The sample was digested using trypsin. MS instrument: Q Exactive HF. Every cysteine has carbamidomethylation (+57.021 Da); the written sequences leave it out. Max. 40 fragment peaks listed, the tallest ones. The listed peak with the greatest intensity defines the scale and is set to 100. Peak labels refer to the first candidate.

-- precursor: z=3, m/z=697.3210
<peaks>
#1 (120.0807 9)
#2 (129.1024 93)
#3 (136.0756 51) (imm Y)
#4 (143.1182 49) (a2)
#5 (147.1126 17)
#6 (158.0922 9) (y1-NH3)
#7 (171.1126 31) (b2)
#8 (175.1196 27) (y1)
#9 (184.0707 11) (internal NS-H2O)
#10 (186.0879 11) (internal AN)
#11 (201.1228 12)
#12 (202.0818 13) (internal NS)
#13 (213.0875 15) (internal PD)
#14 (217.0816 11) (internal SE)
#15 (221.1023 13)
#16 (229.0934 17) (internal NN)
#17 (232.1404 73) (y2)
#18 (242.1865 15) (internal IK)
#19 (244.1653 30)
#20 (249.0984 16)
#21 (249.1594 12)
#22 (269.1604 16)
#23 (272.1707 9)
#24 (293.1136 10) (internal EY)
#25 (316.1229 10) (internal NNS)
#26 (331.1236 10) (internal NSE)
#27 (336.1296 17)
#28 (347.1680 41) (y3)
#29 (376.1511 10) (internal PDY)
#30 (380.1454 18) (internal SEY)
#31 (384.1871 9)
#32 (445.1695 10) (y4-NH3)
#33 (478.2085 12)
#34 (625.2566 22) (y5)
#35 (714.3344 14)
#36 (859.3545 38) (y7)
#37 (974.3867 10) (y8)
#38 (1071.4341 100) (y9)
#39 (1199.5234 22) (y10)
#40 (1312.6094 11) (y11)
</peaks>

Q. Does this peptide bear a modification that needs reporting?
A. No modification to report.

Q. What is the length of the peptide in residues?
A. A total of 18 residues.

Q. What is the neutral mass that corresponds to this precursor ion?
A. 2088.941 Da, the result of (m/z minus 1.00728) times 3.

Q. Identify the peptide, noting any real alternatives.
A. VANNSEYIKPDYAYDDGR (99%)

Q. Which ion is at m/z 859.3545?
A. The ion y7 accounts for m/z 859.3545: the last 7 residues (YAYDDGR), charge 1+.

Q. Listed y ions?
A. y1, y2, y3, y5, y7, y8, y9, y10 and y11.

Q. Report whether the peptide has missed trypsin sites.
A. There are none.